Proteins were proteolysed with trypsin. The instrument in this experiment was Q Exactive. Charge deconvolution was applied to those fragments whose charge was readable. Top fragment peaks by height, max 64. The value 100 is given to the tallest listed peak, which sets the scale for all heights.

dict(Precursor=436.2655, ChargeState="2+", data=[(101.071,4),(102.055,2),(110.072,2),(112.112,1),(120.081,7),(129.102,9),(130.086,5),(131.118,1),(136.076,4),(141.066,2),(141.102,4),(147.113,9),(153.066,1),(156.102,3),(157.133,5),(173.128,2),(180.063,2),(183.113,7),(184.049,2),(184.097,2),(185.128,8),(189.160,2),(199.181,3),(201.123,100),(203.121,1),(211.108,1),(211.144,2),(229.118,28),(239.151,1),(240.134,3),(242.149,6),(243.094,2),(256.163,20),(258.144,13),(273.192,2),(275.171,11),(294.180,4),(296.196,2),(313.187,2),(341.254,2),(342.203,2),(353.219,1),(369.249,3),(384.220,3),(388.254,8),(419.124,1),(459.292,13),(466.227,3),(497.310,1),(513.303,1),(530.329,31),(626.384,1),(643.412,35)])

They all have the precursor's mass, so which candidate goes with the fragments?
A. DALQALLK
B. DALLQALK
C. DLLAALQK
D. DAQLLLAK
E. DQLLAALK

Candidate C. Count of matched b and y ions: 1 for A, 2 for B, 8 for C, 1 for D and 1 for E.

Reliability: 99%
Assignments:
- 101.071: Q immonium
- 129.102: y1-H2O
- 130.086: y1-NH3
- 147.113: y1
- 157.133: internal LA-CO
- 185.128: internal LA
- 201.123: a2
- 211.108: b2-H2O
- 229.118: b2
- 242.149: internal LQ
- 256.163: internal LAA
- 258.144: y2-NH3
- 275.171: y2
- 313.187: internal ALQ
- 342.203: b3
- 369.249: internal LLAA
- 388.254: y3
- 459.292: y4
- 513.303: y5-NH3
- 530.329: y5
- 626.384: y6-NH3
- 643.412: y6